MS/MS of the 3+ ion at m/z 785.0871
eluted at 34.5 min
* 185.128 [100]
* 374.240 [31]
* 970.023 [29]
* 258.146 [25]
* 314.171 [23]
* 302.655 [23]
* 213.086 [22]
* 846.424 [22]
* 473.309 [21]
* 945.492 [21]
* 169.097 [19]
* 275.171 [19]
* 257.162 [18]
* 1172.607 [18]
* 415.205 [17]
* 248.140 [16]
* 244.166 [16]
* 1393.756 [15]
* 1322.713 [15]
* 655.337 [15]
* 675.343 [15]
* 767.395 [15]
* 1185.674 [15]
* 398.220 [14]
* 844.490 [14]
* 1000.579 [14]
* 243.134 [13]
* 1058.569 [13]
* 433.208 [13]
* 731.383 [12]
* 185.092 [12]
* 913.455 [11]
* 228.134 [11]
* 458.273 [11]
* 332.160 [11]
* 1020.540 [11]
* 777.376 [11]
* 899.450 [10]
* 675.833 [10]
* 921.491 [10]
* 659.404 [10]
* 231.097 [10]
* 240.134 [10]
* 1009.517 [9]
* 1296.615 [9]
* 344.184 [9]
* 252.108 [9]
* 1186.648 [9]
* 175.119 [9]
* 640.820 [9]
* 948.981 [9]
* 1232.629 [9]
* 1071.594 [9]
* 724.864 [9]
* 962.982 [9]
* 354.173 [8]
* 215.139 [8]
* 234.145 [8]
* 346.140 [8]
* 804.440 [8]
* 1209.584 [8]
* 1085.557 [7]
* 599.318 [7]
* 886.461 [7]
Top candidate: ALETPAYTIAHNAGVNASVVVQK (99%)
PTMs: none; Molecular formula: C104H169N29O33; Calculated monoisotopic mass: 2352.2438 Da; Precursor mass error: -1.8 ppm; Backbone bonds with an ion: 14 of 22; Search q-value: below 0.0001; Species: Echinococcus multilocularis
Interpreted peaks:
* 185.128 [100] = b2
* 374.240 [31] = y3
* 970.023 [29] = y19++
* 258.146 [25] = y2-NH3
* 314.171 [23] = b3
* 302.655 [23] = none
* 213.086 [22] = none
* 846.424 [22] = none
* 473.309 [21] = y4
* 945.492 [21] = none
* 169.097 [19] = none
* 275.171 [19] = y2
* 257.162 [18] = y2-H2O
* 1172.607 [18] = none
* 415.205 [17] = none
* 248.140 [16] = none
* 244.166 [16] = none
* 1393.756 [15] = y14
* 1322.713 [15] = y13
* 655.337 [15] = none
* 675.343 [15] = none
* 767.395 [15] = none
* 1185.674 [15] = y12
* 398.220 [14] = none
* 844.490 [14] = y8
* 1000.579 [14] = y10
* 243.134 [13] = none
* 1058.569 [13] = none
* 433.208 [13] = TPAY internal
* 731.383 [12] = none
* 185.092 [12] = none
* 913.455 [11] = none
* 228.134 [11] = AGV internal
* 458.273 [11] = none
* 332.160 [11] = PAY internal
* 1020.540 [11] = y20++
* 777.376 [11] = none
* 899.450 [10] = none
* 675.833 [10] = none
* 921.491 [10] = y18++
* 659.404 [10] = y6
* 231.097 [10] = none
* 240.134 [10] = none
* 1009.517 [9] = none
* 1296.615 [9] = none
* 344.184 [9] = LET internal
* 252.108 [9] = none
* 1186.648 [9] = none
* 175.119 [9] = none
* 640.820 [9] = none
* 948.981 [9] = none
* 1232.629 [9] = none
* 1071.594 [9] = none
* 724.864 [9] = none
* 962.982 [9] = none
* 354.173 [8] = none
* 215.139 [8] = none
* 234.145 [8] = none
* 346.140 [8] = none
* 804.440 [8] = y16++
* 1209.584 [8] = none
* 1085.557 [7] = none
* 599.318 [7] = none
* 886.461 [7] = none

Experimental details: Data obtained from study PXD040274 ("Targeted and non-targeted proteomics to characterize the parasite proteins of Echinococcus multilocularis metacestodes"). Organism of origin: Echinococcus multilocularis. enzyme=trypsin. The peptide ions were fragmented by HCD.